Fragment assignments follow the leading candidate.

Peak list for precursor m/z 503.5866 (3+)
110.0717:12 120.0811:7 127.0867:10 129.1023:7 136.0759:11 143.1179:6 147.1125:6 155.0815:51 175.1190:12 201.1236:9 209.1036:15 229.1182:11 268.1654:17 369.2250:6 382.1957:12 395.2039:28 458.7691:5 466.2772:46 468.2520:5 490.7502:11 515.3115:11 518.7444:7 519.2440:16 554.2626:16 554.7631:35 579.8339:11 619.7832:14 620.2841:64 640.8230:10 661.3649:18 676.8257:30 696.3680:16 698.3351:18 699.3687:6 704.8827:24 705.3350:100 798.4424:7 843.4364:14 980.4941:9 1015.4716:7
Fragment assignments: y4 = 466.2772; y12^2 = 698.3351; y6 = 696.3680; y7 = 843.4364; immonium H = 110.0717; y1 = 175.1190; y8^2 = 490.7502; b2 = 229.1182; y11^2 = 640.8230; a2 = 201.1236; y8 = 980.4941; immonium F = 120.0811; y3 = 369.2250
Hits: {"IDATQHFTEPPPR": "99%"}
Formula: C67H101N19O21; Mass error: -2.6 ppm; Backbone bonds with an ion: 8 of 12; Observed mass: 1507.738 Da

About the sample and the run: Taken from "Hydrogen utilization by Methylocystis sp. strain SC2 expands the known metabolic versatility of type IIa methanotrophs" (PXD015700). The sample material stems from Methylocystis hydrogenophila. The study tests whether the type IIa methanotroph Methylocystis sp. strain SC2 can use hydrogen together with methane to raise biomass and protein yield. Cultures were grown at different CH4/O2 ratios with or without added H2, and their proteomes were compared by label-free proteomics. The sample: strain: SC2; material: cells. Proteolysis: trypsin. Measurements were performed with Q Exactive as the instrument.